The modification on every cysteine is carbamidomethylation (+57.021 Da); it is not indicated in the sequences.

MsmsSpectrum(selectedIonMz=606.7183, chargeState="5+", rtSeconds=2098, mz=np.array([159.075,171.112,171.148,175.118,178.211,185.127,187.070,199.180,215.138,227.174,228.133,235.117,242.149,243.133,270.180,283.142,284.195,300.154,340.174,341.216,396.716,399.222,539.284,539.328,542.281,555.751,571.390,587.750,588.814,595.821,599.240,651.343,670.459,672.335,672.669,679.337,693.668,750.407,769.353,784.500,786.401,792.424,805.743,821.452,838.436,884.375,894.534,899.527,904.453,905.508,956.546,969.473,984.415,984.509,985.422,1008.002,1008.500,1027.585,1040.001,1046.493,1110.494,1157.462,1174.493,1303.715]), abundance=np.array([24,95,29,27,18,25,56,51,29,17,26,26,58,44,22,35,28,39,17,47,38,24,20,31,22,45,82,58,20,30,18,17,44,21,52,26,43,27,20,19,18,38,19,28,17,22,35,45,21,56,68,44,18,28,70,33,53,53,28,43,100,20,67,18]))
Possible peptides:
- IGIAVVGLEVPHAHVHLIPLNHM[Oxidation]DEM[Oxidation]R - weak
Annotated peaks: 175.118 -> y1+, 1174.493 -> y9+, 587.750 -> y9++, 1040.001 -> y17++, 693.668 -> y17+++, 171.112 -> b2+, 284.195 -> b3+, 1110.494 -> y9-CH4SO+, 1157.462 -> y9-NH3+, 555.751 -> y9-CH4SO++, 1008.002 -> y17-CH4SO++, 1008.500 -> y17-CH4SO++ 13C
Looks chimeric with: GEAGDNVGLLLR [z=2] - 187.070 -> b2+, 571.390 -> y5+, 670.459 -> y6+, 784.500 -> y7+, 899.527 -> y8+, 956.546 -> y9+, 1027.585 -> y10+

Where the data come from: Species sampled: Flavobacterium johnsoniae UW101. The study characterises the O-glycoproteome of the gliding Bacteroidota bacterium Flavobacterium johnsoniae, identifying glycosylation sites and the major glycan structure. Cells were fractionated into membrane (cell envelope), soluble and culture fluid fractions. Each fraction was separated by SDS-PAGE into 12 bands and analysed. The sample: strain: UW101; material: soluble fraction; extract: SDS-PAGE gel bands, trypsin digest. Digestion was done with trypsin. Recorded on Orbitrap Fusion Lumos.